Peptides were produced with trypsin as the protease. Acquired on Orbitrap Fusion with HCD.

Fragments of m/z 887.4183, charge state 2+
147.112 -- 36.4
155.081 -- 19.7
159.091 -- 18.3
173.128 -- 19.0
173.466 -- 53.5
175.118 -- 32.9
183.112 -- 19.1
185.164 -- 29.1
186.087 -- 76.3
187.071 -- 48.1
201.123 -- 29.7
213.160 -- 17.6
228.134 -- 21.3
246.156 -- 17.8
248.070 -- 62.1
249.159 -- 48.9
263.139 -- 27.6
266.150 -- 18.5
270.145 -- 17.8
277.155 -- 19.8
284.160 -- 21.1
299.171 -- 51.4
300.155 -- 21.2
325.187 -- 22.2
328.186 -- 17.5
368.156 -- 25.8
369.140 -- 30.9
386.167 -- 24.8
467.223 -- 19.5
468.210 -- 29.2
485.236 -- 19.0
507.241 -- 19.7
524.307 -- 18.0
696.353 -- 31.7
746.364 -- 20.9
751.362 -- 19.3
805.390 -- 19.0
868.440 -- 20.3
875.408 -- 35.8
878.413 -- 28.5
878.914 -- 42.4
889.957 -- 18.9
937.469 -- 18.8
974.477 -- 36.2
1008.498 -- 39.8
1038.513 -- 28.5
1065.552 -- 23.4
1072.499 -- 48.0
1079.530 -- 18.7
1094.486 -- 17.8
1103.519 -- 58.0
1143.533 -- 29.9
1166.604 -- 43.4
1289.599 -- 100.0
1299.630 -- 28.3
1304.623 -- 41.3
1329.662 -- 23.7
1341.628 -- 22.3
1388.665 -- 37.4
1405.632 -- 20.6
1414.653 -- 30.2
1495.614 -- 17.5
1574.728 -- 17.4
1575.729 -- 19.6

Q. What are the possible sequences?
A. QAGEVWEVEEIEEAR (prob. 99%)

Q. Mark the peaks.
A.
mz,ion
159.091,imm. W
175.118,y1
246.156,y2
368.156,b4-H2O
369.140,b4-NH3
386.167,b4
467.223,b5-H2O
468.210,b5-NH3
485.236,b5
746.364,y6
875.408,y7
878.413,p-H2O++
878.914,p-H2O++ isotope
974.477,y8
1103.519,y9
1289.599,y10
1388.665,y11
1574.728,y13
1575.729,y13 isotope

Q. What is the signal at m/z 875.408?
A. The signal at m/z 875.408 is annotated y7: the last 7 residues (EEIEEAR), charge 1+.